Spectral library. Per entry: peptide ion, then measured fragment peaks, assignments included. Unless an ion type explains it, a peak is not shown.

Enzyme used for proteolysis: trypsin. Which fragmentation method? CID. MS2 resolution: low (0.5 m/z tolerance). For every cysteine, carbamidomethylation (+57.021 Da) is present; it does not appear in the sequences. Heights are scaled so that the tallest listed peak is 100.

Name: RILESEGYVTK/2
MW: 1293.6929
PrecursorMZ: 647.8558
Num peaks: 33
230.2 8 y2-H2O
248.2 21 y2
347.3 10 y3
383.3 4 b3
495.4 3 b4-NH3
510.4 4 y4
512.4 23 b4
567.3 23 y5
568.3 6 y5 M+1
700.4 6 a6
711.4 3 b6-NH3
728.4 30 b6
729.4 9 b6 M+1
768.5 4 b7-NH3
783.4 16 y7
784.5 5 y7 M+1
785.5 47 b7
786.5 15 b7 M+1
920.5 11 a8
931.5 7 b8-NH3
948.5 80 b8
949.5 38 b8 M+1
1019.6 36 a9
1025.5 4 y9
1030.6 6 b9-NH3
1031.5 3 b9-NH3 M+1
1047.6 100 b9
1048.6 47 b9 M+1
1130.6 9 b10-H2O
1138.6 5 y10
1139.5 3 y10 M+1
1148.6 33 b10
1149.6 20 b10 M+1
Assignment confidence: 99%

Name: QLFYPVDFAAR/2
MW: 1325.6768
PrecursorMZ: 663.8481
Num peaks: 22
214.1 1 a2
224.1 4 b2-H2O
242.1 3 b2
371.3 6 b3-H2O
372.3 9 b3-NH3
388.4 5 y7^2+
389.3 7 b3
464.3 10 y4
465.4 1 y4 M+1
469.8 5 y8^2+
524.2 3 a4
534.2 11 b4-H2O or y9-H2O^2+
579.2 6 y5
580.2 1 y5 M+1
678.5 3 y6
775.4 100 y7
776.4 22 y7 M+1
845.4 6 b7-H2O
938.5 22 y8
939.5 6 y8 M+1
1085.5 31 y9
1086.5 9 y9 M+1
Assignment confidence: 99%

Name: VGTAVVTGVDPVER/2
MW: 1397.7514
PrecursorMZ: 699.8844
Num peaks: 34
311.2 6 b4-H2O
329.3 8 b4
400.3 7 a5
410.2 19 b5-H2O
428.3 20 b5
482.3 6 y4-H2O
499.3 5 a6
500.3 43 y4
501.3 7 y4 M+1
509.3 19 b6-H2O
510.2 5 b6-H2O M+1
527.2 18 b6
528.3 5 b6 M+1
610.3 29 b7-H2O
611.3 7 b7-H2O M+1
615.3 42 y5
616.3 8 y5 M+1
714.4 19 y6
715.4 4 y6 M+1
766.4 13 b9-H2O
767.4 4 b9-H2O M+1
771.4 91 y7
772.4 25 y7 M+1
784.5 13 b9
785.4 4 b9 M+1
872.5 100 y8
873.5 28 y8 M+1
899.4 16 b10
900.5 4 b10 M+1
953.5 3 y9-H2O
971.5 78 y9
972.5 28 y9 M+1
1070.6 16 y10
1071.5 7 y10 M+1
Assignment confidence: 99%

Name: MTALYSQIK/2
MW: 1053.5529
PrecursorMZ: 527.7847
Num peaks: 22
205.1 8 a2
215.0 5 b2-H2O
233.1 17 b2
260.3 6 y2
286.2 23 b3-H2O
304.2 16 b3
388.3 5 y3
552.3 6 a5
562.2 5 b5-H2O
580.2 8 b5
620.3 2 y5-H2O
638.3 100 y5
639.3 19 y5 M+1
667.3 2 b6
751.5 39 y6
752.4 12 y6 M+1
822.5 92 y7
823.5 19 y7 M+1
890.5 3 b8-H2O
908.5 6 b8
923.5 22 y8
924.5 5 y8 M+1
Assignment confidence: 99%

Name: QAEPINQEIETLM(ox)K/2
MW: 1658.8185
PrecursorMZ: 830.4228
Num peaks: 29
294.2 5 y2
311.3 6 b3-H2O
329.2 10 b3
407.3 5 y3
508.3 17 y4
522.3 5 b5-NH3
619.3 5 y5-H2O
637.3 21 y5
638.4 6 y5 M+1
666.6 100 y11^2+
750.4 19 y6
879.5 18 y7
880.6 7 y7 M+1
892.5 5 b8-H2O
990.5 5 y8-NH3
1005.6 5 b9-H2O
1006.5 7 b9-NH3
1007.5 15 y8
1008.5 6 y8 M+1
1023.6 4 b9
1104.6 5 y9-NH3
1121.6 32 y9
1122.6 17 y9 M+1
1134.6 7 b10-H2O
1331.8 60 y11
1332.8 36 y11 M+1
1348.7 4 b12-H2O
1349.7 5 b12-NH3
1460.7 5 y12
Assignment confidence: 99%